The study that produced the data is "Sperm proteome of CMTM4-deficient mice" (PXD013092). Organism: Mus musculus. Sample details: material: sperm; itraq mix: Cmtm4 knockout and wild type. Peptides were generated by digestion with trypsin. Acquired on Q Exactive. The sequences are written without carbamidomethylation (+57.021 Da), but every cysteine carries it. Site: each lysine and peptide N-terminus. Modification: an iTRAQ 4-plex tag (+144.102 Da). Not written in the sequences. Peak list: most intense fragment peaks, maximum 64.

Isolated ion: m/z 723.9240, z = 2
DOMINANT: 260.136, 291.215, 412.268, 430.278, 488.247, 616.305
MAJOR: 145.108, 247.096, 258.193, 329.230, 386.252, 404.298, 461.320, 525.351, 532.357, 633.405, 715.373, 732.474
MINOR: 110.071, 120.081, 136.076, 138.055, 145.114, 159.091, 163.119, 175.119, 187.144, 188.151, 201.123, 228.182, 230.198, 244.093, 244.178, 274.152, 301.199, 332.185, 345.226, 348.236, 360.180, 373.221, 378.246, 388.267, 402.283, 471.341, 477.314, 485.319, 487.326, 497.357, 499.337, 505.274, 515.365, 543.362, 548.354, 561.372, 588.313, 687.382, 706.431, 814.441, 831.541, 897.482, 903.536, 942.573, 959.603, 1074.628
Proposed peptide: DIDQVVTAGLK (secure)
PTMs: only the fixed ones | Bonds covered: 10 of 10 | Taxon: Mus musculus | Measured neutral mass: 1445.833 Da | Order not fixed by the main ion series: none
Fragment matches:
145.108  intact tag
201.123  internal VT
244.093  internal DQ
260.136  b1
291.215  y1
345.226  a2
373.221  b2
404.298  y2
461.320  y3
488.247  b3
532.357  y4
588.313  a4
616.305  b4
633.405  y5
687.382  a5
715.373  b5
732.474  y6
814.441  b6
831.541  y7
897.482  b7-H2O
942.573  y8-NH3
959.603  y8
1074.628  y9